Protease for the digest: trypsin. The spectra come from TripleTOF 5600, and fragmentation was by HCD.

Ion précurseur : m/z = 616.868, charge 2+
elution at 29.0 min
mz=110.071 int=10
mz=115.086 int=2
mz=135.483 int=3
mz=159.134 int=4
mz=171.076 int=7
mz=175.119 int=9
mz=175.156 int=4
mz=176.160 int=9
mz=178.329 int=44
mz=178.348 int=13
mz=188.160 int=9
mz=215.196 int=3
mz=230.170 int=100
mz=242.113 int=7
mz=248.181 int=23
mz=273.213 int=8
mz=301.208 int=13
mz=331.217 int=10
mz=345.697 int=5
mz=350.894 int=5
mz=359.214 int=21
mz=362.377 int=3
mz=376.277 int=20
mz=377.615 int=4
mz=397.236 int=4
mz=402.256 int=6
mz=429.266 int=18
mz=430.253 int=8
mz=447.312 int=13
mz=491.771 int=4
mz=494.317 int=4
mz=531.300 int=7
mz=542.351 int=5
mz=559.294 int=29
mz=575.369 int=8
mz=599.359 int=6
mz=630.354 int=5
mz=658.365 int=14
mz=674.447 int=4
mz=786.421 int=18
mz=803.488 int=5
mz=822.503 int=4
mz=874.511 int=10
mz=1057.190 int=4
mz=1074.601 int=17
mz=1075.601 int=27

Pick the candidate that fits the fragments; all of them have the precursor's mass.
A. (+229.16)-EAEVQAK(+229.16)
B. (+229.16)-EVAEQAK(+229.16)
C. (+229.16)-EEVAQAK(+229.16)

Select A ((+229.16)-EAEVQAK(+229.16)).

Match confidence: high
What each peak is: 376.28 y1 | 447.31 y2 | 575.37 y3 | 674.45 y4 | 803.49 y5 | 874.51 y6 | 359.21 b1 | 430.25 b2 | 559.29 b3 | 658.37 b4 | 786.42 b5 | 331.22 a1 | 402.26 a2 | 531.30 a3 | 230.17 intact tag